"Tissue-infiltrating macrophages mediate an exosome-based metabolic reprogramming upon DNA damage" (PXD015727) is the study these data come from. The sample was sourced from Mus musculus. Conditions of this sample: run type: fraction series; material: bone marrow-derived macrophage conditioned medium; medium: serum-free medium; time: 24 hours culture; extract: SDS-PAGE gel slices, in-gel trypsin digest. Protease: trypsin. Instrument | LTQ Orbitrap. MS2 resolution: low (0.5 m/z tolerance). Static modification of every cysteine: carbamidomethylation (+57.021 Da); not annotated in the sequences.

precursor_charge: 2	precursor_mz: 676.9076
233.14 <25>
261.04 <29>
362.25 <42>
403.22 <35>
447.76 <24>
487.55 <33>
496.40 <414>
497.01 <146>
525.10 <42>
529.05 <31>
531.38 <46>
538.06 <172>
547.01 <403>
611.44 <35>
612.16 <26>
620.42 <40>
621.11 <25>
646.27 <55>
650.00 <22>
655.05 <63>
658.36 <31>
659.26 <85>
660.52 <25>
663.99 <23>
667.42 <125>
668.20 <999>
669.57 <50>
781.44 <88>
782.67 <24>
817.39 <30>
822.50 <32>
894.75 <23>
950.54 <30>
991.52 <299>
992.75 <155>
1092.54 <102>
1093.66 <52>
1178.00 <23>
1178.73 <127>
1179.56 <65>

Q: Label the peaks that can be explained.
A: 403.22 (y3 +IDR), 531.38 (y4 +K), 781.44 (y6 +LH), 447.76 (y7^2 +L), 991.52 (y8 +P), 496.40 (y8^2), 1092.54 (y9 +T), 547.01 (y9^2), 620.42 (y10^2 +F), 261.04 (b2 +IF), 362.25 (b3 +T), 822.50 (b7), 950.54 (b8 +K), 1178.73 (b10 +ID), 538.06 (y9-18^2), 667.42 (b6-18), 233.14 (a2), 668.20 (precursor-18^2), 1093.66 (y9 iso1), 1179.56 (b10 iso1)

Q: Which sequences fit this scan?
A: IFTPLLHKIDR (confident)

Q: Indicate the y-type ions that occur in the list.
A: y3, y4, y6, y7, y8, y9 and y10.

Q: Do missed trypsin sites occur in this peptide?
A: The sequence shows 1: after K8.

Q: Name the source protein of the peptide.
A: Glucose-6-phosphate 1-dehydrogenase X (G6pdx, Q00612), residues 464 to 474.